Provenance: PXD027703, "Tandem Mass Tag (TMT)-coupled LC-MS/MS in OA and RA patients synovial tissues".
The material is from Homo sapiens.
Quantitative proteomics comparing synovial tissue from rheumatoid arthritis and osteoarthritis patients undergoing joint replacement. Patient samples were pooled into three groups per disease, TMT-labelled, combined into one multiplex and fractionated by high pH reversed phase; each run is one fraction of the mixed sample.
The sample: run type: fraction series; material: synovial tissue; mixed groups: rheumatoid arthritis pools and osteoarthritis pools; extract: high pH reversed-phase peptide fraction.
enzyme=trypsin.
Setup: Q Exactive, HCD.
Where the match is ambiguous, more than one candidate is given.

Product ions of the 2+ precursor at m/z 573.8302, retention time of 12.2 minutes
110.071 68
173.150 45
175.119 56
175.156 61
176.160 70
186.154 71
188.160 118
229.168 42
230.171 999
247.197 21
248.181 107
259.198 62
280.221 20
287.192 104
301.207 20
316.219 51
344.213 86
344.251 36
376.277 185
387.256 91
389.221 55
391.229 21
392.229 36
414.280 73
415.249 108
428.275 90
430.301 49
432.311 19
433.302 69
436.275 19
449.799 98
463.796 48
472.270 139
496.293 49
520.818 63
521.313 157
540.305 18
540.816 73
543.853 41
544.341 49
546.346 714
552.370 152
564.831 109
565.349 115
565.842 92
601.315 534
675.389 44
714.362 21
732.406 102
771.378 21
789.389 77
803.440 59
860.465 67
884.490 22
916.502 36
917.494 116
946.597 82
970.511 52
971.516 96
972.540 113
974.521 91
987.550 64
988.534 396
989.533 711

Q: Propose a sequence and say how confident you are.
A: (+229.16)-GGAGEP(+15.99)GK(+229.16)
Conf.: fairly confident

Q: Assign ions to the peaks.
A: 230.171 = whole tag; 259.198 = a1; 287.192 = b1; 316.219 = a2; 344.213 = b2; 376.277 = y1; 387.256 = a3; 415.249 = b3; 433.302 = y2; 472.270 = b4; 546.346 = y3; 564.831 = precursor-H2O^2; 601.315 = b5; 675.389 = y4; 714.362 = b6; 732.406 = y5; 771.378 = b7; 803.440 = y6; 860.465 = y7

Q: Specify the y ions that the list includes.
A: y1, y2, y3, y4, y5, y6 and y7.